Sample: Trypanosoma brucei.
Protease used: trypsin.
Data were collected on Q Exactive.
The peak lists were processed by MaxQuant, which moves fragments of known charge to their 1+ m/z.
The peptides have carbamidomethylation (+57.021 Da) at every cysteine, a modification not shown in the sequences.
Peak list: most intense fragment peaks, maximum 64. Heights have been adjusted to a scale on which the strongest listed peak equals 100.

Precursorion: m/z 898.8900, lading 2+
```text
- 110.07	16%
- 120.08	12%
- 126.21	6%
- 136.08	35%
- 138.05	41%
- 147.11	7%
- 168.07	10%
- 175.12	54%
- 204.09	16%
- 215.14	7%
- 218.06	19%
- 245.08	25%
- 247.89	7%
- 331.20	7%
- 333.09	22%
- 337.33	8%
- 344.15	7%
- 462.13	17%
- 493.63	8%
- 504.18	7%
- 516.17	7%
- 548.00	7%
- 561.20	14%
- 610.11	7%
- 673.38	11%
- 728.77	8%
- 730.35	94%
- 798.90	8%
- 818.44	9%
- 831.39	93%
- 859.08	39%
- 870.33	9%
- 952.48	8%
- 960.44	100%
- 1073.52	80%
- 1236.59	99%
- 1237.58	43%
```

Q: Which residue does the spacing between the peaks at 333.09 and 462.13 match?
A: The residue mass of glutamate (E) is 129.04, which matches the gap of 129.04.

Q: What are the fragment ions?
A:
* 175.12 = y1 +R
* 730.35 = y6
* 831.39 = y7 +T
* 960.44 = y8 +E
* 1073.52 = y9 +L
* 1236.59 = y10 +Y
* 218.06 = b2 +GC
* 333.09 = b3 +D
* 462.13 = b4 +E
* 561.20 = b5 +V
* 245.08 = DE internal
* 344.15 = DEV internal
* 136.08 = Imm-Y

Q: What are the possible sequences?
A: GCDEVYLETPTNNER
Confidence: firm